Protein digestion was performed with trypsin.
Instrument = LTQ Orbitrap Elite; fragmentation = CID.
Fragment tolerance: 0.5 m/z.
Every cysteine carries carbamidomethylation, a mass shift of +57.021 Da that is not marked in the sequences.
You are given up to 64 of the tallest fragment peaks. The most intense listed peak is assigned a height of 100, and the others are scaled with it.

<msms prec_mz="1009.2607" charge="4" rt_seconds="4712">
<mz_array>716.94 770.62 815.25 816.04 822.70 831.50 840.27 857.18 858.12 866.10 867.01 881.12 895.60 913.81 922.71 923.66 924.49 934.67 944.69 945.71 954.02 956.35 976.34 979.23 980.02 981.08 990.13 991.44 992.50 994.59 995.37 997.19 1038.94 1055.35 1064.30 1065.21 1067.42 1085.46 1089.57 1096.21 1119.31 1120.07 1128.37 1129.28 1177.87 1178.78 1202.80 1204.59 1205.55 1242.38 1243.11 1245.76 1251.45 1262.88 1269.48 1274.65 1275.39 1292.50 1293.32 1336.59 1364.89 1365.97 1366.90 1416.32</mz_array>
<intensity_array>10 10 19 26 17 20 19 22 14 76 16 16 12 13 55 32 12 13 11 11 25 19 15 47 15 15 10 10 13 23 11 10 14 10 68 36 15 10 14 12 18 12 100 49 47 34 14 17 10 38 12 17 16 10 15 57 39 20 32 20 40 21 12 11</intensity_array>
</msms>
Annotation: 866.10 y15^2; 922.71 y16^2; 979.23 y17^2; 1064.30 y19^2; 1128.37 y20^2; 1177.87 y21^2; 1242.38 y22^2; 1336.59 y24^2; 1364.89 y25^2; 1274.65 y35^3; 1089.57 b10; 1204.59 b11; 954.02 b18^2; 1038.94 b20^2; 1202.80 b23^2; 1205.55 b11+i
Best candidate: IVSEFGRDANDTGSTEVQVALLTAQINHLQGHFAEHK isolated at M+1
Match confidence: 90%
PTMs: none
Share of listed intensity explained: 44%